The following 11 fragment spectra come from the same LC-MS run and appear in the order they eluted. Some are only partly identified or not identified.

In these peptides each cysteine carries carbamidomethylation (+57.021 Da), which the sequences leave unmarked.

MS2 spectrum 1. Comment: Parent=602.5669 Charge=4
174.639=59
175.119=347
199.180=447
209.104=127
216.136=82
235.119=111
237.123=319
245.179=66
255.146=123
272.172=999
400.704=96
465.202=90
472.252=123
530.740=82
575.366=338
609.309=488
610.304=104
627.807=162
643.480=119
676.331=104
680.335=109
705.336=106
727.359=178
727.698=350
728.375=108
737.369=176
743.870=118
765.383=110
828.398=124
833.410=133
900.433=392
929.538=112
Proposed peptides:
- IIKEVAHELEESKYQHAEPR picked at isotope +1 (90%)
Fragment ions: 175.119 -> y1, 199.180 -> a2, 209.104 -> int. AH, 216.136 -> int. SK, 255.146 -> y2-NH3, 272.172 -> y2, 472.252 -> y4, 609.309 -> y5, 727.359 -> y18+++, 727.698 -> y18+++ M+1, 737.369 -> y6, 743.870 -> y12++, 900.433 -> y7

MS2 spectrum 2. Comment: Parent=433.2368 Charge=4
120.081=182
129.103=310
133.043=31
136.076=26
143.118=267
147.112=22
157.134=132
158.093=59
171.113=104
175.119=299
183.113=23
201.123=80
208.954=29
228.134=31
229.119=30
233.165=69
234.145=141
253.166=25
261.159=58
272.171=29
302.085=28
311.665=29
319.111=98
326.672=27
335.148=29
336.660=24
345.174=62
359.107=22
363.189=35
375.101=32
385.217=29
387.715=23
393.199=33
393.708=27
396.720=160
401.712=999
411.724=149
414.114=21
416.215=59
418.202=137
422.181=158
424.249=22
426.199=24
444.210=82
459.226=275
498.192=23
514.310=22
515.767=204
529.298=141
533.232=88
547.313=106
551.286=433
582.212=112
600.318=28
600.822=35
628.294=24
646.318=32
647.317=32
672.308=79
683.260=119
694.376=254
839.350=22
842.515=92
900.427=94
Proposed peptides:
- LKASEVAIDIRDNER picked at isotope +1 (99%)
Fragment ions: 143.118 -> int. VA-CO, 158.093 -> y1-NH3, 171.113 -> int. VA, 175.119 -> y1, 201.123 -> int. EV-CO, 229.119 -> int. EV, 336.660 -> y5-NH3++, 345.174 -> y5++, 385.217 -> int. DIR, 393.199 -> y6-NH3++, 401.712 -> y6++, 416.215 -> int. KASE, 418.202 -> y3, 459.226 -> y7++, 515.767 -> y8++, 529.298 -> b5, 533.232 -> y4, 551.286 -> y9++, 600.822 -> y10++, 672.308 -> y5-NH3

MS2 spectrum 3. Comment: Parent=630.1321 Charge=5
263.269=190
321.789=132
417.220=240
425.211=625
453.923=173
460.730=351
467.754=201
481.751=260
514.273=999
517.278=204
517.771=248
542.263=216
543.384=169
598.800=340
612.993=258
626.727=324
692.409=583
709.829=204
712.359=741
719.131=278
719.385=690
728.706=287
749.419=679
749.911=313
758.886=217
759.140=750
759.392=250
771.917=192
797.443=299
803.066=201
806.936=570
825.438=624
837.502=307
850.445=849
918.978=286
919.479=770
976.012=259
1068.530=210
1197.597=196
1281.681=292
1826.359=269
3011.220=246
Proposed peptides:
- LCARPNLHAYLHSDDFKNRPIIPGNRA picked at isotope +1 (90%)
Fragment ions: 417.220 -> y4, 481.751 -> b8++, 514.273 -> y5, 517.278 -> b9++, 598.800 -> b10++, 612.993 -> y16+++, 712.359 -> b6, 728.706 -> y19+++, 749.419 -> y13++, 758.886 -> b13-NH3++, 759.392 -> b13-NH3++ M+1, 797.443 -> a7, 806.936 -> y14++, 825.438 -> b7, 837.502 -> y8, 850.445 -> y15++, 918.978 -> y16++, 919.479 -> y16++ M+1

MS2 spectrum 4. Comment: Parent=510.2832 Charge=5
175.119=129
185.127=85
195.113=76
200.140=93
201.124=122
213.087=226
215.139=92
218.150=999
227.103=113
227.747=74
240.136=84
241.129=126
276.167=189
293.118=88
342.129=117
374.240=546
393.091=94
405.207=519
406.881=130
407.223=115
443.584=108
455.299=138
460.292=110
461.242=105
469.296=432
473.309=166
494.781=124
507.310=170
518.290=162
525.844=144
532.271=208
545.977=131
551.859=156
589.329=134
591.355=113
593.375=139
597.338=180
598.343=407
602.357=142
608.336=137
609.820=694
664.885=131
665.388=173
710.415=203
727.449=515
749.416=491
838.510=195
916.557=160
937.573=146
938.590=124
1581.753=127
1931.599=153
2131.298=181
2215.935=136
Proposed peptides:
- ITRPELKVIYDPDEKFEVGVAK picked at isotope +1 (50%)
- LTRPELKVIYDPDEKFEVGVAK picked at isotope +1 (50%)
The I/L forms fit the peaks equally well.
Fragment ions (top candidate): 200.140 -> y2-H2O, 201.124 -> y2-NH3, 213.087 -> int. DP, 215.139 -> b2, 218.150 -> y2, 227.103 -> int. PE, 342.129 -> int. PDE, 374.240 -> y4, 406.881 -> y11+++, 443.584 -> b11+++, 460.292 -> b8-H2O++, 469.296 -> b8++, 473.309 -> y5, 494.781 -> y9-H2O++, 525.844 -> b9++, 597.338 -> b5, 598.343 -> b5 M+1, 602.357 -> y6, 609.820 -> y11++, 664.885 -> b11++, 665.388 -> b11++ M+1, 710.415 -> b6, 749.416 -> y7, 838.510 -> b7, 937.573 -> b8

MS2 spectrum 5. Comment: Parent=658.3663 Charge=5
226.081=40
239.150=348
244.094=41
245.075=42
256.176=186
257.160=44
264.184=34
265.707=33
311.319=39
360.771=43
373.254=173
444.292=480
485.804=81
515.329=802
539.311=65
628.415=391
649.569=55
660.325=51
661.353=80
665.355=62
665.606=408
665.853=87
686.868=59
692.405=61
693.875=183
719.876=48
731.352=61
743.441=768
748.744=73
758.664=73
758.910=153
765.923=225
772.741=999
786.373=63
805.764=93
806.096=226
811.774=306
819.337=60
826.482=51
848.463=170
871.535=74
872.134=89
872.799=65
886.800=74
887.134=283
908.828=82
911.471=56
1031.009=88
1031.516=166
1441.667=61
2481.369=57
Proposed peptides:
- VRPPLEQTRPLQDSADRLQDVKDIAAVVR picked at isotope +2 (90%)
Fragment ions: 239.150 -> b2-NH3, 244.094 -> int. QD, 256.176 -> b2, 257.160 -> y2-NH3, 373.254 -> y3, 444.292 -> y4, 485.804 -> y9++, 515.329 -> y5, 539.311 -> b9++, 628.415 -> y6, 692.405 -> b6, 743.441 -> y7, 765.923 -> b13++, 772.741 -> b20+++, 805.764 -> b21+++, 806.096 -> b21+++ M+1, 848.463 -> b22+++, 871.535 -> y8, 886.800 -> b23+++, 887.134 -> b23+++ M+1

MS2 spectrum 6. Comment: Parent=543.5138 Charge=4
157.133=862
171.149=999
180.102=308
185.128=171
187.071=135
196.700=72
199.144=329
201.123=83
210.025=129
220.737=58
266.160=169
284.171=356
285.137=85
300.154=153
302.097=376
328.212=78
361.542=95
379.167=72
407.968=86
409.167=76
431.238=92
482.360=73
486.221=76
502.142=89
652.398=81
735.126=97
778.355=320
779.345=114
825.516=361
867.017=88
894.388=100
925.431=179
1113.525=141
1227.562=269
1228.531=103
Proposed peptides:
- VVALDADMKNSTFSEMFHK picked at isotope +1 (90%)
Fragment ions: 157.133 -> int. AL-CO, 171.149 -> a2, 185.128 -> int. AL, 187.071 -> int. DA, 199.144 -> b2, 266.160 -> y2-H2O, 284.171 -> y2, 285.137 -> int. FH, 300.154 -> int. ALD, 302.097 -> int. DAD, 431.238 -> y3, 778.355 -> y6, 894.388 -> y15++, 925.431 -> y7, 1227.562 -> y10

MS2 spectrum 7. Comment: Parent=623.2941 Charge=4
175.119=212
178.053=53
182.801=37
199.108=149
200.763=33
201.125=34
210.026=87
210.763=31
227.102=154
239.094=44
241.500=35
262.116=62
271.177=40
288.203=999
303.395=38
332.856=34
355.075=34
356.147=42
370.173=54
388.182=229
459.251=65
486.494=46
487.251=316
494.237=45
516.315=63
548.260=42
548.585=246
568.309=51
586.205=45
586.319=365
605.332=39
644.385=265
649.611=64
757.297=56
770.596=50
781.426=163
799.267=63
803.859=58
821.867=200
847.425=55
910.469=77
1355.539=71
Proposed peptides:
- SGKDVVFNPEEDDFEHQLDLR picked at isotope +1 (99%)
Fragment ions: 175.119 -> y1, 199.108 -> int. PE-CO, 227.102 -> int. PE, 262.116 -> int. FN, 271.177 -> y2-NH3, 288.203 -> y2, 356.147 -> int. PEE, 370.173 -> b4-H2O, 388.182 -> b4, 487.251 -> b5, 494.237 -> int. HQLD, 516.315 -> y4, 548.260 -> y13+++, 568.309 -> b6-H2O, 586.319 -> b6, 644.385 -> y5, 781.426 -> y6, 821.867 -> y13++, 847.425 -> b8, 910.469 -> y7

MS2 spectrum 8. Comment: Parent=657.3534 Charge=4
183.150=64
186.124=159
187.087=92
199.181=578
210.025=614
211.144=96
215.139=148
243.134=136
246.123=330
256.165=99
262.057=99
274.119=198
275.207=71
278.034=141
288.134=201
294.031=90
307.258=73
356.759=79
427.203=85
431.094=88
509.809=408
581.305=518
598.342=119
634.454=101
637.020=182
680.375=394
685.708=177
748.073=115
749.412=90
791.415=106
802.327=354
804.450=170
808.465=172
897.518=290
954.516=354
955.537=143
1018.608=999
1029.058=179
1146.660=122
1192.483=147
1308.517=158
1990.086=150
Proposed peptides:
- AAIEWFDGKEFQGKPLKVSFATR picked at isotope +1 (90%)
Fragment ions: 256.165 -> b3, 509.809 -> y9++, 581.305 -> y5, 598.342 -> y16+++, 680.375 -> y6, 685.708 -> y18+++, 804.450 -> y14++, 808.465 -> y7, 954.516 -> y17++, 1018.608 -> y9

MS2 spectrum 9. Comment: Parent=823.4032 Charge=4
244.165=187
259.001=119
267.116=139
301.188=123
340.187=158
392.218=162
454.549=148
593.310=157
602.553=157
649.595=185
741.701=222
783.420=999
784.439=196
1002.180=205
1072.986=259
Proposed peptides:
- VDKSDYMVGSYGPRPAEYEFLTPLEEAPK picked at isotope +2 (60%)
- something unlisted (40%)
Fragment ions: 244.165 -> y2, 340.187 -> int. PLE, 392.218 -> y7++, 783.420 -> y7, 1072.986 -> b19++

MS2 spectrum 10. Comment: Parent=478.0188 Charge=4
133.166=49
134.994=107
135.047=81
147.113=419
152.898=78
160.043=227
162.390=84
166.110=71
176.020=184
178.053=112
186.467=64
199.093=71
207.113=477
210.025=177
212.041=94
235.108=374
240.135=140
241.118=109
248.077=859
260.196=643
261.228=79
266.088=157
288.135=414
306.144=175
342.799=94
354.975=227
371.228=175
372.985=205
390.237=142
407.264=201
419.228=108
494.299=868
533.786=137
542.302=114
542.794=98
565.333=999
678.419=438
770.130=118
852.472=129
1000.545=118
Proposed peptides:
- KELKELMQTELASFLK picked at isotope +1 (99%)
Fragment ions: 147.113 -> y1, 207.113 -> int. SF-CO, 235.108 -> int. SF, 240.135 -> b2-H2O, 241.118 -> b2-NH3, 260.196 -> y2, 288.135 -> int. ASF-H2O, 306.144 -> int. ASF, 371.228 -> b3, 390.237 -> y3-NH3, 407.264 -> y3, 419.228 -> int. LASF, 494.299 -> y4, 565.333 -> y5, 678.419 -> y6, 1000.545 -> b8

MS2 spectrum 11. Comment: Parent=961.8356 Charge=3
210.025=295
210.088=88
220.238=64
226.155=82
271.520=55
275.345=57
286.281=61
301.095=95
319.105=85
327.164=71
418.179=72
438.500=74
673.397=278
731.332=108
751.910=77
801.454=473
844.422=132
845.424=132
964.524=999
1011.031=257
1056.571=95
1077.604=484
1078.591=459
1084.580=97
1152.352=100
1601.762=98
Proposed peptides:
- ASCVFGQLPKFEDGGLVLYQSNAILR picked at isotope +1 (60%)
- something unlisted (40%)
Fragment ions: 226.155 -> int. PK, 301.095 -> b3-H2O, 319.105 -> b3, 418.179 -> b4, 673.397 -> y6, 731.332 -> b13-H2O++, 801.454 -> y7, 964.524 -> y8, 1077.604 -> y9

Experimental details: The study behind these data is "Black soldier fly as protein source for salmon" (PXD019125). Source species: Salmo salar. The study tested how diets with graded levels of black soldier fly larvae meal or paste, replacing part of the protein of a fishmeal and plant protein control diet, affect gut health, immune response and the skin mucus proteome of pre-smolt Atlantic salmon. Seven diets (two controls, three larvae meal levels, two larvae paste levels) were fed to triplicate tanks for seven weeks, and skin mucus from three fish per diet was analysed by label-free proteomics. The sample: material: skin mucus; time: 7 weeks of feeding. Protease for the digest: trypsin. The measurements used Q Exactive as the mass spectrometer and HCD for fragmentation.